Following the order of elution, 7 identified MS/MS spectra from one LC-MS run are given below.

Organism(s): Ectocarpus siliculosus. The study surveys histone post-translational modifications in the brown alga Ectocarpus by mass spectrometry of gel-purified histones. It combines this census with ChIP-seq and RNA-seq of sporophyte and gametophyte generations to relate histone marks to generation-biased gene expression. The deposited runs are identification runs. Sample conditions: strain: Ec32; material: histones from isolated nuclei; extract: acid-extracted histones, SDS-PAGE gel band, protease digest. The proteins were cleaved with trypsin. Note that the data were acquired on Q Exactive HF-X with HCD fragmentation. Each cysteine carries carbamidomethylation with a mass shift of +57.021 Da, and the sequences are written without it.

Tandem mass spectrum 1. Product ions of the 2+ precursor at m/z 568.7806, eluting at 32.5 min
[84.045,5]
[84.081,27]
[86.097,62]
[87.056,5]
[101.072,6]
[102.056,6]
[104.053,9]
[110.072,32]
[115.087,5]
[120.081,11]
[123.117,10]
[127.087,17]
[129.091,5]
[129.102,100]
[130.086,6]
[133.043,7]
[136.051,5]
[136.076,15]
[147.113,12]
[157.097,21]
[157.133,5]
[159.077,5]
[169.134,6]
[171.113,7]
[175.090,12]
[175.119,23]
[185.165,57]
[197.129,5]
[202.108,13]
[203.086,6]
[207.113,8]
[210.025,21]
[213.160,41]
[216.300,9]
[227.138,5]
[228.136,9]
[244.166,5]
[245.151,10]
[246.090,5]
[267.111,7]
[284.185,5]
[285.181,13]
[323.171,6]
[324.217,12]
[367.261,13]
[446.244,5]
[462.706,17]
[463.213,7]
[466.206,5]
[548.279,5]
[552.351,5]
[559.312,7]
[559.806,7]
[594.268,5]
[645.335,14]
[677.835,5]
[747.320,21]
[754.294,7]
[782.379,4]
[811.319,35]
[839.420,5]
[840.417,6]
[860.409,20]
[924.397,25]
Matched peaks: imm. Q-17 (84.045), imm. L/I (86.097), imm. Q (101.072), imm. M (104.053), imm. C(cam) (133.043), y1 (175.119), a2 (185.165), b2 (213.160), y8(2+) (462.706), y4 (466.206), y5 (594.268), y7-64 (747.320), y6 (754.294), y7 (811.319), y8-64 (860.409), y8 (924.397)
Candidates: {"LVIGCQM[Oxidation]GSR": "confident, 99%"}

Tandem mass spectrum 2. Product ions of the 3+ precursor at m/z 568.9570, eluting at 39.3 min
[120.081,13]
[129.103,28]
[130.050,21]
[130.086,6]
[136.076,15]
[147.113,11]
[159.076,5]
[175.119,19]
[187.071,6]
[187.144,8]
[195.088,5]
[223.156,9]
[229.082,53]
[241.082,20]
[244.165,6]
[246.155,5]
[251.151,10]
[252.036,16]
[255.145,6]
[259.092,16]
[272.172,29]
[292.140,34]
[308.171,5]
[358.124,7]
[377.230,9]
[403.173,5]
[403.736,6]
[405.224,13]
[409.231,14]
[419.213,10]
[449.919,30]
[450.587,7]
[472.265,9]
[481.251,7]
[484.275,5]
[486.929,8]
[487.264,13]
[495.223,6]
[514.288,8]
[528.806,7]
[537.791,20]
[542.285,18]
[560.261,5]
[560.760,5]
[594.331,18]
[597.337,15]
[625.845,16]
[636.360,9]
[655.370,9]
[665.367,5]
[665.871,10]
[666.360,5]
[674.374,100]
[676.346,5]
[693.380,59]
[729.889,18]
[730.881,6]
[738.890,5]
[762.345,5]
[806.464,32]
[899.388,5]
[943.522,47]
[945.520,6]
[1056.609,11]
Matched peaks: y1 (175.119), int GH (195.088), int HI-28 (223.156), b2 (229.082), int EE-18 (241.082), int HI (251.151), y2-17 (255.145), int EE (259.092), y2 (272.172), int PGH (292.140), int GHI (308.171), b3 (358.124), y7(2+) (403.736), int PGHI (405.224), y3 (409.231), y12(3+) (449.919), y8(2+) (472.265), y9(2+) (528.806), int PGHIH (542.285), y10(2+) (597.337), y11(2+) (625.845), y5 (636.360), int PGHIHI (655.370), y12(2+) (674.374), y6 (693.380), y13-18(2+) (729.889), y13(2+) (738.890), b7 (762.345), y7 (806.464), y8 (943.522), y9 (1056.609)
Candidates: {"[Acetyl]-GEEPGHIHIGNLHPR": "confident, 99%"}

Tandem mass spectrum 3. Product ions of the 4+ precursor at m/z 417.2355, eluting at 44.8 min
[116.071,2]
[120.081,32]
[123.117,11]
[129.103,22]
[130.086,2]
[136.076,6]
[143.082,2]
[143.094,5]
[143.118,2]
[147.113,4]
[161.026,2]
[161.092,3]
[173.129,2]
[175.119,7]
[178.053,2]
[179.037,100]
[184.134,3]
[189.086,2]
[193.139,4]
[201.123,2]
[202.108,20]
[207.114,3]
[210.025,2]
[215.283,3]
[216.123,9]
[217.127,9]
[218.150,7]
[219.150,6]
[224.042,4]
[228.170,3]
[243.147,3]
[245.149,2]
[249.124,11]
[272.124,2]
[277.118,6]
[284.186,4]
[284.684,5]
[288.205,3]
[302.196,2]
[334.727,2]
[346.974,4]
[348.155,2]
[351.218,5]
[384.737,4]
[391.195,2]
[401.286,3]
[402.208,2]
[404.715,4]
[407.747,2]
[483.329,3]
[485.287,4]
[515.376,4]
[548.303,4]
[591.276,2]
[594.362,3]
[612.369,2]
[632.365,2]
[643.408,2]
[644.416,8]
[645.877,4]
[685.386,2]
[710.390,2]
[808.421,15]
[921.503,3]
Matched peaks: imm. F (120.081), y1-18 (129.103), y1-17 (130.086), imm. Y (136.076), y1 (147.113), y2-17 (201.123), y2 (218.150), a2 (219.150), int EAA (272.124), int FEA (348.155), y7(2+) (404.715), y5 (548.303), int PYSKD (591.276), y12(2+) (645.877), y13(2+) (710.390), y7 (808.421), y8 (921.503)
Candidates: {"VFEAAVKIPYSKDAK": "confident, 99%"}

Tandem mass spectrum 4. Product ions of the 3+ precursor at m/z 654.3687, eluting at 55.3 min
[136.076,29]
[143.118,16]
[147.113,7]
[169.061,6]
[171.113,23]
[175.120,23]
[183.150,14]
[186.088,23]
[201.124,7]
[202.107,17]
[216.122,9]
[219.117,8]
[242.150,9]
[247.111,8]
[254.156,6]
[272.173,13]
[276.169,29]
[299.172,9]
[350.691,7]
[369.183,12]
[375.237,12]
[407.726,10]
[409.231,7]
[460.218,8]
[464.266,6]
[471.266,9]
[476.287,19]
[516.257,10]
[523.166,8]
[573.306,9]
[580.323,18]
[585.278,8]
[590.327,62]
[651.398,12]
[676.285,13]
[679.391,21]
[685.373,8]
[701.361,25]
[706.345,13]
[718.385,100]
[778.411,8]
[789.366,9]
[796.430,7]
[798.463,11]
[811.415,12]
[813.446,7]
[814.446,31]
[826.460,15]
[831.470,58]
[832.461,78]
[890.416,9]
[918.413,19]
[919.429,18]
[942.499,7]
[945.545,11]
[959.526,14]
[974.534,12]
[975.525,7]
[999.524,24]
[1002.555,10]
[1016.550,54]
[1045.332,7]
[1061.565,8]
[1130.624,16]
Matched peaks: a2 (143.118), b2 (171.113), y1 (175.120), int GQ (186.088), int TV (201.124), int QL (242.150), b5(2+) (272.173), y2 (276.169), int IGQ (299.172), y6-18(2+) (350.691), y3 (375.237), b8-18(2+) (407.726), b9-18(2+) (464.266), y8-18(2+) (471.266), y4 (476.287), y5-17 (573.306), y5 (590.327), y6-17 (701.361), y6 (718.385), b8-18 (814.446), y7 (831.470), b8 (832.461), y8-17 (942.499), b9 (945.545), y8 (959.526), y9-17 (999.524), b10 (1002.555), y9 (1016.550), b11 (1130.624)
Candidates: {"VAFKPTSTIGQLQNTVTR": "confident, 99%"}

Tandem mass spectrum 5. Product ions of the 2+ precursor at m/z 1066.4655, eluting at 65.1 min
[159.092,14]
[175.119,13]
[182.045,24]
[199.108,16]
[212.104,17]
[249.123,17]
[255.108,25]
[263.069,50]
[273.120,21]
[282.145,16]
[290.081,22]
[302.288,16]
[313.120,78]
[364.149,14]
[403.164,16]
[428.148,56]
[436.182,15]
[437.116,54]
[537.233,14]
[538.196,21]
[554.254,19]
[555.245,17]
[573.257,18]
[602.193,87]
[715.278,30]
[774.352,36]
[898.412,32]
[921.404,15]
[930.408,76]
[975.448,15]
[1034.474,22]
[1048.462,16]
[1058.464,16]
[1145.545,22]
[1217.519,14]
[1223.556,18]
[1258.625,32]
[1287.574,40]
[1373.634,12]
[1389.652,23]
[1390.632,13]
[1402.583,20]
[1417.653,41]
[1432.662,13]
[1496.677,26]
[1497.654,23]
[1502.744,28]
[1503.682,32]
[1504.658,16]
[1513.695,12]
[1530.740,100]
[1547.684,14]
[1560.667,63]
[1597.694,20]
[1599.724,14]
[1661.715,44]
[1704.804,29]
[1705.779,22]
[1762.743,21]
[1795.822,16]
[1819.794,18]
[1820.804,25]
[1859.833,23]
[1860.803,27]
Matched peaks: int PT (199.108), int NP (212.104), y2-64 (249.123), b3-18 (255.108), b3 (273.120), int CD[Methyl] (290.081), y2 (313.120), int LCD[Methyl] (403.164), int CD[Methyl]M[Oxidation] (437.116), y4-64 (538.196), b6-18 (554.254), b6-17 (555.245), y4 (602.193), y5 (715.278), y16-64(2+) (898.412), y16-18(2+) (921.404), y16(2+) (930.408), b12 (1217.519), y10 (1287.574), a14 (1389.652), y11 (1402.583), b14 (1417.653), a15 (1502.744), b15-17 (1513.695), b15 (1530.740), y13 (1560.667), y14 (1661.715), y15 (1762.743), y16-64 (1795.822), b17 (1819.794), b17+i (1820.804), y16 (1859.833)
Candidates: {"GTNPTTGTDTRDSLLCD[Methyl]M[Oxidation]F": "confident, 99%"}

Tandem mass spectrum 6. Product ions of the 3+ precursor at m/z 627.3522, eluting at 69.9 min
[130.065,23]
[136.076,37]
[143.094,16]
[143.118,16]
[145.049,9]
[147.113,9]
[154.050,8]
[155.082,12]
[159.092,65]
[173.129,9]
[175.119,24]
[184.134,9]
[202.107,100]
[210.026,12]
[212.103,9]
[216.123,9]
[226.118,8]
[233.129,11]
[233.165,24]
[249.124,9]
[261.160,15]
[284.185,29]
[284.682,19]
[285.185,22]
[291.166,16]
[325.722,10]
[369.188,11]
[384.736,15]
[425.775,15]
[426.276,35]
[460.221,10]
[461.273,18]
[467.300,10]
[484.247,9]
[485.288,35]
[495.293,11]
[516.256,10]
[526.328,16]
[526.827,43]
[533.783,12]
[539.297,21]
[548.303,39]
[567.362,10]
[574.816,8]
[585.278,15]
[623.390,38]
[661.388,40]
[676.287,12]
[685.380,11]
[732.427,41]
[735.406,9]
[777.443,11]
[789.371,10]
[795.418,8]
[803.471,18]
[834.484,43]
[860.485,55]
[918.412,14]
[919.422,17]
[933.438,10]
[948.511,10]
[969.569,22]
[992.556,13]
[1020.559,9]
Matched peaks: y1 (147.113), imm. W (159.092), int PGG (212.103), int PGA (226.118), y3 (291.166), y5 (461.273), int PGAVGL (495.293), b12(2+) (539.297), y6 (548.303), b13(2+) (574.816), b7 (623.390), y7 (661.388), y8 (732.427), b10 (834.484), y10 (860.485), b11 (1020.559)
Candidates: {"KPGAVGLPGGWGAALSGLGSK": "confident, 99%"}

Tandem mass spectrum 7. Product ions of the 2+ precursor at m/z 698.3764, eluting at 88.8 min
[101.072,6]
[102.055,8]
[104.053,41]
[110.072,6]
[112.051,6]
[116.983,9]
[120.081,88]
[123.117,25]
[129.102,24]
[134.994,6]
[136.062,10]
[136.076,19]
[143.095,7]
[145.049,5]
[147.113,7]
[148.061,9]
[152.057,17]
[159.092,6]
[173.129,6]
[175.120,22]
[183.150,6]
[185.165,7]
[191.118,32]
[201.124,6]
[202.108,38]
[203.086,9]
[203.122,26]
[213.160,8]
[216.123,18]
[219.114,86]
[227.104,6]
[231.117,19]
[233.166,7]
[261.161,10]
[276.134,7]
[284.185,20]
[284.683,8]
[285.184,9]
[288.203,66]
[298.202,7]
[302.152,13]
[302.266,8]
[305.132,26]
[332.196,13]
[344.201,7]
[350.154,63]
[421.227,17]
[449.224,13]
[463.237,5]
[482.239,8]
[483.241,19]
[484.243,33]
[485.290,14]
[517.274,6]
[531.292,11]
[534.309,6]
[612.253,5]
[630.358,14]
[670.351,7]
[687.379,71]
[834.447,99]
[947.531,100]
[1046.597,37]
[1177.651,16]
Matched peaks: imm. Q (101.072), imm. M (104.053), imm. F (120.081), y1 (175.120), int VL-28 (185.165), a2 (191.118), int AM (203.086), int MV-28 (203.122), int VL (213.160), b2 (219.114), int MV (231.117), int LF-28 (233.166), int LF (261.161), y2 (288.203), int AMV (302.152), int MVL (344.201), b3 (350.154), a4 (421.227), b4 (449.224), y4 (531.292), y5 (630.358), y6-17 (670.351), y6 (687.379), y7 (834.447), y8 (947.531), y9 (1046.597), y10 (1177.651)
Candidates: {"FAMVLFGVQDLR": "confident, 99%"}